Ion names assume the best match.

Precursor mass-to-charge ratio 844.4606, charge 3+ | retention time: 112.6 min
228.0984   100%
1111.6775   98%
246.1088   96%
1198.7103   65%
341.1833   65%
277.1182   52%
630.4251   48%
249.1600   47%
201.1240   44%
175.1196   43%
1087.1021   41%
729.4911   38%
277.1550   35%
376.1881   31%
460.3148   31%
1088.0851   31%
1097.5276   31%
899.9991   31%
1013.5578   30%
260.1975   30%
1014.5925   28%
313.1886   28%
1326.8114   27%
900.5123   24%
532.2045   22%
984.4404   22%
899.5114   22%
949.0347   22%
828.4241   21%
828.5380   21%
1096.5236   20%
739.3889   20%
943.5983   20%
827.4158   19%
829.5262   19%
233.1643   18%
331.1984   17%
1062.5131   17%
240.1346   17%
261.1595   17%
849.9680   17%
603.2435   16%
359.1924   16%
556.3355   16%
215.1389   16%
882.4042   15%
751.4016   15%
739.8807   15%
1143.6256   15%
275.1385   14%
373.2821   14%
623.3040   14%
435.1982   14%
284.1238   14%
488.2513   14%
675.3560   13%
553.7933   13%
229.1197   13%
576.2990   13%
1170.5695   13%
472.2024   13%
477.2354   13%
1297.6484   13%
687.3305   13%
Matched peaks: 201.1240 -> int SL; 228.0984 -> b3-H2O; 229.1197 -> int EV; 233.1643 -> int LF-CO; 246.1088 -> b3; 260.1975 -> y2; 261.1595 -> int LF; 277.1182 -> int FE; 284.1238 -> int PAD; 313.1886 -> int KSP; 331.1984 -> a4; 341.1833 -> b4-H2O; 359.1924 -> b4; 373.2821 -> y3; 376.1881 -> int FEV; 460.3148 -> y4; 472.2024 -> int VENE; 477.2354 -> int SLFE; 488.2513 -> b5-H2O; 556.3355 -> y11 2+; 630.4251 -> y6; 729.4911 -> y7; 849.9680 -> y16 2+; 899.5114 -> y17 2+; 943.5983 -> y9; 949.0347 -> y18 2+; 1013.5578 -> y19 2+; 1087.1021 -> y20 2+; 1111.6775 -> y11; 1143.6256 -> y21 2+; 1198.7103 -> y12; 1326.8114 -> y13
Leading candidate: SASLFEVVENEKSPADVVGLSLLK
Reliability: firm
Runners-up: none
Molecular formula: C113H187N27O38
Calculated monoisotopic mass: 2530.3530 Da
Mass error: +2.7 ppm
Matched intensity: 62%
Bonds covered: 15 of 23
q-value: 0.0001
From protein: Presequence protease, mitochondrial (A0A8R2AIX7)
Protein positions: 900-923
Taxon: Bombyx mori

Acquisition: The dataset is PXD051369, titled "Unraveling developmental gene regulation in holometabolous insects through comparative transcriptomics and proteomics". Taxon: Bombyx mori. Conditions of this sample: material: whole animal; time: egg, freshly laid (white); stage: egg. Digestion was done with trypsin. These are HCD spectra acquired on Orbitrap Exploris 480.